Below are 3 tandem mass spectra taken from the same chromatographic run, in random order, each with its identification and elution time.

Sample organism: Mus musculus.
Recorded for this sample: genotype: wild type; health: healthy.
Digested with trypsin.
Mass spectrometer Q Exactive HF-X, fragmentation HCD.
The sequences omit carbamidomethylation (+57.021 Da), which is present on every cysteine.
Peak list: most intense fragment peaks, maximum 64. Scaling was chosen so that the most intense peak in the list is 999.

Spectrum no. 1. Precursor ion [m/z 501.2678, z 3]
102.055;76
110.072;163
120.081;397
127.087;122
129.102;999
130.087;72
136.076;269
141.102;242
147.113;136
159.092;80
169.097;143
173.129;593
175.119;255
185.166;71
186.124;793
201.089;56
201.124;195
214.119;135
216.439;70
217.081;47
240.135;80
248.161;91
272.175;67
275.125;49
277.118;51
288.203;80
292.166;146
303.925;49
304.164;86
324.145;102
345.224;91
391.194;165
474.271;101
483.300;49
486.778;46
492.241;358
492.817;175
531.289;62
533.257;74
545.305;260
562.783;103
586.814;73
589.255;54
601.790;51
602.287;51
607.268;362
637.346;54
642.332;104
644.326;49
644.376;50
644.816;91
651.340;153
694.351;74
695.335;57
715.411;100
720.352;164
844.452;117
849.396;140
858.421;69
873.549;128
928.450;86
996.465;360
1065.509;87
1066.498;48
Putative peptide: SLEAEKEAVAEAVR
How sure: almost certain
Competing matches: none
Identified fragments: 102.055 [imm. E], 173.129 [a2+], 175.119 [y1+], 201.124 [b2+], 345.224 [y3+], 474.271 [y4+], 486.778 [y9++], 545.305 [y5+], 586.814 [y11++], 642.332 [y12-H2O++], 644.376 [y6+], 651.340 [y12++], 715.411 [y7+], 844.452 [y8+], 858.421 [b8+]
Probable second peptide in the scan: NVYKFELDTSER (3+), giving 214.119 [b2+], 304.164 [y2+], 391.194 [y3+], 492.241 [y4+], 607.268 [y5+], 720.352 [y6+], 849.396 [y7+], 996.465 [y8+]
tR = 63.7 min

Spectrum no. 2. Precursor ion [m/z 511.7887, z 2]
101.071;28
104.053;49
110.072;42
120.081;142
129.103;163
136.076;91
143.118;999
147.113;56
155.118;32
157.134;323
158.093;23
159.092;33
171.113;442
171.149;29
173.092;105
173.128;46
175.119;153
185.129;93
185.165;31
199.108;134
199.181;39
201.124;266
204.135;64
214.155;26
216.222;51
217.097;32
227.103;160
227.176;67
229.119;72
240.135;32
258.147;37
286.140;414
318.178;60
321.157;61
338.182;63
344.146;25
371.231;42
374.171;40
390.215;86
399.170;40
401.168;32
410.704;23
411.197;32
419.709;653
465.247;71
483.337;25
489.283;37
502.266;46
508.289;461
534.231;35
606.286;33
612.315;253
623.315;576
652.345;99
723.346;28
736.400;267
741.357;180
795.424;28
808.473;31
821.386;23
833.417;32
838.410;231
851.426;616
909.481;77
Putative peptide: LGSIYVWGK
How sure: almost certain
Competing matches: none
Identified fragments: 129.103 [y1-H2O+], 136.076 [imm. Y], 143.118 [a2+], 147.113 [y1+], 159.092 [imm. W], 171.113 [b2+], 204.135 [y2+], 240.135 [b3-H2O+], 258.147 [b3+], 371.231 [b4+], 390.215 [y3+], 489.283 [y4+], 652.345 [y5+], 909.481 [y8+]
tR = 78.1 min

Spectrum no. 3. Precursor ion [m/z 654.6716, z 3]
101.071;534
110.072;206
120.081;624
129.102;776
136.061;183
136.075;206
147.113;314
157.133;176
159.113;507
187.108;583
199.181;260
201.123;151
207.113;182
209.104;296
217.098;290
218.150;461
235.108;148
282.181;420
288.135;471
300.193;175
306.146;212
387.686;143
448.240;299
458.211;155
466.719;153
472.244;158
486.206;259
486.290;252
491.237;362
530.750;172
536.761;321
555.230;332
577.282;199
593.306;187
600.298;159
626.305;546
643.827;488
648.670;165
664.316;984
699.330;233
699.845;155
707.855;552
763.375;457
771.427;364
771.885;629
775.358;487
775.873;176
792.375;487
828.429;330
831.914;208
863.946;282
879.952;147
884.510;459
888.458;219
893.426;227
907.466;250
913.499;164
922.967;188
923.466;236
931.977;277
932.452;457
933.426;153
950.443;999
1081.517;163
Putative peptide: VSLLKDDLQGTQSETEAK
How sure: almost certain
Competing matches: none
Identified fragments: 101.071 [imm. Q], 129.102 [y1-H2O+], 147.113 [y1+], 159.113 [a2+], 187.108 [b2+], 201.123 [y2-NH3+], 218.150 [y2+], 282.181 [b3-H2O+], 300.193 [b3+], 387.686 [y7-H2O++], 448.240 [y4+], 466.719 [y9-H2O++], 472.244 [internal-LKDD], 530.750 [y10-H2O++], 577.282 [y5+], 648.670 [parent-H2O+++], 664.316 [y6+], 771.427 [b7+], 792.375 [y7+], 831.914 [y15++], 884.510 [b8+], 888.458 [y16++], 893.426 [y8+], 922.967 [y17-H2O++], 923.466 [y17-NH3++], 931.977 [y17++], 933.426 [y9-NH3+], 950.443 [y9+]
tR = 59.3 min